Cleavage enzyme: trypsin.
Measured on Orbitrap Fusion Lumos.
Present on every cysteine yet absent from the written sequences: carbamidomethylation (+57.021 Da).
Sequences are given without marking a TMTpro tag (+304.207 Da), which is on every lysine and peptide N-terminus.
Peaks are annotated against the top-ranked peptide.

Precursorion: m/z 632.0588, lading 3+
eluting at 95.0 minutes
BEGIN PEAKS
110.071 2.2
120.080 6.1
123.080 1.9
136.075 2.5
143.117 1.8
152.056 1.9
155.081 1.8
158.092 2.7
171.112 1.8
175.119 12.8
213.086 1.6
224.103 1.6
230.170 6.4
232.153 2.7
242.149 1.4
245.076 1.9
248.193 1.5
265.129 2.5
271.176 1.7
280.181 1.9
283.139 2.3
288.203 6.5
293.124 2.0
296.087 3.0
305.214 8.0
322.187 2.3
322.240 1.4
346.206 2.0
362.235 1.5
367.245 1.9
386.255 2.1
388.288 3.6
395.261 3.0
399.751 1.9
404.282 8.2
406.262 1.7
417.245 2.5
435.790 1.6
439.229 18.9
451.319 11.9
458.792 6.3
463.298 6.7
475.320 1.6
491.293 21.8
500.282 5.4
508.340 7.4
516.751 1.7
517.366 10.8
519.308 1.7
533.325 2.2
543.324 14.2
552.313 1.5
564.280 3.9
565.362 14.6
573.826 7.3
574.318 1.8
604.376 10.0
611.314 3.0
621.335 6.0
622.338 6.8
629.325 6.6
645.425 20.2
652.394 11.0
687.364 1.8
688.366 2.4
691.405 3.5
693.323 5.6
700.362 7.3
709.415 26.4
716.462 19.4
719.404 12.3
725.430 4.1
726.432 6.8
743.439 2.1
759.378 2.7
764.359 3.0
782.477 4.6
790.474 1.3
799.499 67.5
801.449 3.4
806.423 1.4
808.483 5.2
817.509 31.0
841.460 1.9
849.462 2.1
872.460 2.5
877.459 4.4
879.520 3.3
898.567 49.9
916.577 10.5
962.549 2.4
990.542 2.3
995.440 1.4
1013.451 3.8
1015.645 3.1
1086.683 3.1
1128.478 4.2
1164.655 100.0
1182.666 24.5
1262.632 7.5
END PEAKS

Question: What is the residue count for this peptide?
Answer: Number of residues: 14.

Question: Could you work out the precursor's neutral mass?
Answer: 1893.155 Da, i.e. (m/z − 1.00728) × 3.

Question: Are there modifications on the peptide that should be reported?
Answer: Nope.

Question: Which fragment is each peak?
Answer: y1 +K 451.319; y2 +G 508.340; y3 +G 565.362; y4 +S 652.394; y5 +G 709.415; y6 +V 808.483; y7 +A 879.520; b1 +V 404.282; b2 +L 517.366; b3 +Q 645.425; b4 +A 716.462; b5 +T 817.509; b6 +V 916.577; b7 +V 1015.645; b8 +A 1086.683; y5-18 691.405; y5-18^2 346.206; y6-18 790.474; b5-18 799.499; b6-18 898.567; internal VA-28 143.117; internal VA 171.112; internal LQ 242.149; tag ion 305.214

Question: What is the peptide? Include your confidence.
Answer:
  VLQATVVAVGSGGK | almost certain

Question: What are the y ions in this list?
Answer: y1, y2, y3, y4, y5, y6 and y7.

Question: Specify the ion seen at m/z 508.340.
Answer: You are looking at y2 at m/z 508.340, which corresponds to the last 2 residues (GK), charge 1+.